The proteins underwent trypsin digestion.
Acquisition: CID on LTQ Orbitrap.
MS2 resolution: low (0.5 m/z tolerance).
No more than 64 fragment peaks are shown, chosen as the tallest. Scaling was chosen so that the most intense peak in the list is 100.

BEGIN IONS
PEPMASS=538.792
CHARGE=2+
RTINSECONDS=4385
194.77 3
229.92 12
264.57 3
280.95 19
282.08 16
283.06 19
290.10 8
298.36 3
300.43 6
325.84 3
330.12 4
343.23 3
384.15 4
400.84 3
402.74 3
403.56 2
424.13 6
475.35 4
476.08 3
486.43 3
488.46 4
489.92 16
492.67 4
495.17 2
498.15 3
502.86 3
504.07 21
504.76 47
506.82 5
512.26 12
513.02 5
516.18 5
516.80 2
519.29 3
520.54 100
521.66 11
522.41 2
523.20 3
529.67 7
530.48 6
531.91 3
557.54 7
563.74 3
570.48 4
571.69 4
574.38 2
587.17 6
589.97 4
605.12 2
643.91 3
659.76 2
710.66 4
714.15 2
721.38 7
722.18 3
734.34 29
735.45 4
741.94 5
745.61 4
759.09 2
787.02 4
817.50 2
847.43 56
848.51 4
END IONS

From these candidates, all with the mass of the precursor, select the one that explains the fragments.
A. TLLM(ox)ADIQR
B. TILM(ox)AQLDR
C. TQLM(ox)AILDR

C: TQLM(ox)AILDR.

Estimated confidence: almost certain, 99%
Assignments:
290.10  y2+
516.18  y4+
587.17  y5+
734.34  y6+
847.43  y7+
229.92  b2+
489.92  b4+
498.15  y4-H2O+
735.45  y6+ M+1
848.51  y7+ M+1